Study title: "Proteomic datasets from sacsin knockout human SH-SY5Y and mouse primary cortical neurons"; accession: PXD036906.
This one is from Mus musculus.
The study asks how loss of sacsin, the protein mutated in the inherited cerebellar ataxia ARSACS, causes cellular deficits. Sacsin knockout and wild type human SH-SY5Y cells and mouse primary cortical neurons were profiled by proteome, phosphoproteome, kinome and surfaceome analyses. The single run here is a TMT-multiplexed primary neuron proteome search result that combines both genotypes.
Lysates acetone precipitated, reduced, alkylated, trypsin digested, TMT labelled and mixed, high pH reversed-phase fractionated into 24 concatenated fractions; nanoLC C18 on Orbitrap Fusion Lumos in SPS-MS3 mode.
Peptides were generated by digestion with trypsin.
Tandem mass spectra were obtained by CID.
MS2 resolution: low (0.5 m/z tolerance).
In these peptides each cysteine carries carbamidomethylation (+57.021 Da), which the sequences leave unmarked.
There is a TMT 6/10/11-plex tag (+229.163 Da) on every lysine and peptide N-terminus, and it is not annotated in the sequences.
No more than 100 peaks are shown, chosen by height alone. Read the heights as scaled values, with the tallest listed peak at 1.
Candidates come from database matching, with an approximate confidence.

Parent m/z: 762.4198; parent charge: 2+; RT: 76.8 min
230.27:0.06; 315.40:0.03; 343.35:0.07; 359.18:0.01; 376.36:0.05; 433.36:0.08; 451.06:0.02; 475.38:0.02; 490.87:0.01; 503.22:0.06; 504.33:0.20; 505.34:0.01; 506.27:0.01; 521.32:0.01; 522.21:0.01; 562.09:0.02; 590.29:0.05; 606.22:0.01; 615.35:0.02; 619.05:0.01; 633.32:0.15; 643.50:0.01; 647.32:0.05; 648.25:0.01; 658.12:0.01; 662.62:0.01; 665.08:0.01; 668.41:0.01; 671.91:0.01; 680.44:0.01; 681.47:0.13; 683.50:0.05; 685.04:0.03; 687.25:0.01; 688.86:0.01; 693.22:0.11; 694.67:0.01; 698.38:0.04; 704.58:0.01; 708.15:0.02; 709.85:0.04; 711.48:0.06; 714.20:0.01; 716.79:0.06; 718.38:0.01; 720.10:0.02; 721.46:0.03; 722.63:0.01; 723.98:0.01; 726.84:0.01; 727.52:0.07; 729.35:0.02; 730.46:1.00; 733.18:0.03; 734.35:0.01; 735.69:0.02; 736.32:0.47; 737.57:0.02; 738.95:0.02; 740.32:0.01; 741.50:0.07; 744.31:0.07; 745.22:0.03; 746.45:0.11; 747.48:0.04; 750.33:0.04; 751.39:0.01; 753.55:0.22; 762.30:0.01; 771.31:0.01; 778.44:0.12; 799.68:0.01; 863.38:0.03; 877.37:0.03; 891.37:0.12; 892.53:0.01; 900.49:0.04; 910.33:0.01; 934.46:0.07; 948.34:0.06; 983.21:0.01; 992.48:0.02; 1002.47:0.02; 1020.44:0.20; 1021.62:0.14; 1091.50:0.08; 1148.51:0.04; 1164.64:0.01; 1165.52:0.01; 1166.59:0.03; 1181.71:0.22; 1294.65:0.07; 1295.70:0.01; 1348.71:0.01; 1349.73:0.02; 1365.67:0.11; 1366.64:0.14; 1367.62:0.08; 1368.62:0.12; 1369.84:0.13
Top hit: LCSGMIEAGK
Confidence: very high
Other possibilities: nothing close
Calculated monoisotopic mass: 1522.8253 Da | Share of listed intensity explained: 36% | Backbone bonds with an ion: 9 of 9 | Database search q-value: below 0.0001 | Protein: Arf-GAP with coiled-coil, ANK repeat and PH domain-containing protein (Acap3, Q6NXL5) | Position in protein: 39-48 | Protein's organism: Mus musculus | Order not fixed by the main ion series: none
Interpreted peaks: y9 (1181.71); precursor-H2O²⁺ (753.55); y3 (504.33); b7 (1020.44); y4 (633.32); b5 (778.44); b6 (891.37); y5 (746.45); y2 (433.36); b8 (1091.50); y7 (934.46); b1 (343.35); b2 (503.22); b3 (590.29); y1 (376.36); b4 (647.32); y5 M+1 (747.48); b9 (1148.51); a5 (750.33); a1 (315.40); a6 (863.38); y6 (877.37); b7-H2O (1002.47); y4-H2O (615.35); b6 M+1 (892.53); y3 M+1 (505.34); b4 M+1 (648.25)